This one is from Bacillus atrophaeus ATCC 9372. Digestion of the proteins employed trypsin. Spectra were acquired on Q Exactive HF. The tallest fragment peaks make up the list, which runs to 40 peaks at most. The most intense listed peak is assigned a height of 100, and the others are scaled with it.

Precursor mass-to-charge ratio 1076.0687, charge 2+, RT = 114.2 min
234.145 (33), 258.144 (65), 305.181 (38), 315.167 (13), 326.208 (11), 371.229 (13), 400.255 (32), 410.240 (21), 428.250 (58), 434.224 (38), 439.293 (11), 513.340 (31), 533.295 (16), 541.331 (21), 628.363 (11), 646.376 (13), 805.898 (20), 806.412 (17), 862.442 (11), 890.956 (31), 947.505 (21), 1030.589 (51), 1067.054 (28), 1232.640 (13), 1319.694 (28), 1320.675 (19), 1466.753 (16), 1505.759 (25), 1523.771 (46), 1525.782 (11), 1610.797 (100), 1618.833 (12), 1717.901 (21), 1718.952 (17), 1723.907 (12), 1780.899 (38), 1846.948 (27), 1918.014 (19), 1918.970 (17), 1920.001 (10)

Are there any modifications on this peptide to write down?
No.

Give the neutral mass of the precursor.
Applying (m/z − 1.00728) × 2 yields 2150.123 Da.

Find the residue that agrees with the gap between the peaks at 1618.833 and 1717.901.
With a residue mass of 99.068, valine (V) matches the gap of 99.068.

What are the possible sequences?
SGLLGISGFSSDLRDIVEASK 0.99

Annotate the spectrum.
y15 1610.797 | b3 258.144 | b5 428.250 | y9 1030.589 | y14 1523.771 | y17 1780.899 | y3 305.181 | y4 434.224 | y2 234.145 | a5 400.255 | y17++ 890.956 | a6 513.340 | precursor-H2O++ 1067.054 | y12 1319.694 | b18 1846.948 | b15 1505.759 | b5-H2O 410.240 | b6 541.331 | y18++ 947.505 | b17 1717.901 | y15++ 805.898 | b19 1918.014 | y5 533.295 | y13 1466.753 | internal GISG 315.167 | b4 371.229 | y6 646.376 | y11 1232.640 | b16 1618.833 | y16 1723.907 | y16++ 862.442 | b7 628.363

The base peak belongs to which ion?
m/z 1610.797 is identified as y15, representing the last 15 residues (SGFSSDLRDIVEASK), charge 1+.